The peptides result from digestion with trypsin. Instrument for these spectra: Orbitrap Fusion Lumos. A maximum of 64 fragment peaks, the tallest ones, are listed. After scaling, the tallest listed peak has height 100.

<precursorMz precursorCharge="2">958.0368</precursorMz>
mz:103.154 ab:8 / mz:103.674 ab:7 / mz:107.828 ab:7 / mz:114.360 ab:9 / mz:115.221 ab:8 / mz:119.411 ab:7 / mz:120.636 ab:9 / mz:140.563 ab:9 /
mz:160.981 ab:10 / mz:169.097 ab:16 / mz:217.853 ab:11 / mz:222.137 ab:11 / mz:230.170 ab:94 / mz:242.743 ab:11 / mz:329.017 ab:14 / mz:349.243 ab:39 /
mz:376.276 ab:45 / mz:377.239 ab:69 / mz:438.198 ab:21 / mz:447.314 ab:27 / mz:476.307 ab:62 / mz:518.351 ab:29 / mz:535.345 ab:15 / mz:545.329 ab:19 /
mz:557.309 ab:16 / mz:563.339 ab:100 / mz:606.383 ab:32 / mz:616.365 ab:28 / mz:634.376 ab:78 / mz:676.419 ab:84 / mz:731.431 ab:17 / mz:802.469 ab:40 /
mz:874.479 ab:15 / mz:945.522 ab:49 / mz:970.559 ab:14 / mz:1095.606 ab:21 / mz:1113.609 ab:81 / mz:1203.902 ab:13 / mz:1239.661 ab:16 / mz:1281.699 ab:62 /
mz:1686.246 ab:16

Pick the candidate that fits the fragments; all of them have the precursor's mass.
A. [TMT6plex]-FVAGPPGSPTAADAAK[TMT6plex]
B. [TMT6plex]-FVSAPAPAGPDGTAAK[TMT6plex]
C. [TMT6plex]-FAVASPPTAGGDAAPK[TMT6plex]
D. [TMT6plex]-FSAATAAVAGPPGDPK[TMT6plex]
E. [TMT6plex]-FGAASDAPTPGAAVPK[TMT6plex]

Choice B, [TMT6plex]-FVSAPAPAGPDGTAAK[TMT6plex].

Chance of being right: 0.99
Labelled peaks: {"563.339": "b3", "230.170": "whole tag", "676.419": "y5", "1113.609": "y10", "634.376": "b4", "377.239": "b1", "1281.699": "y12", "476.307": "b2", "945.522": "y8", "376.276": "y1", "802.469": "b6", "349.243": "a1", "606.383": "a4", "518.351": "y3", "616.365": "b4-H2O", "447.314": "y2", "1095.606": "y10-H2O", "438.198": "int(PAGPD)", "545.329": "b3-H2O", "731.431": "b5", "557.309": "y10^2", "169.097": "int(AP)", "1239.661": "b11", "535.345": "a3", "970.559": "b8"}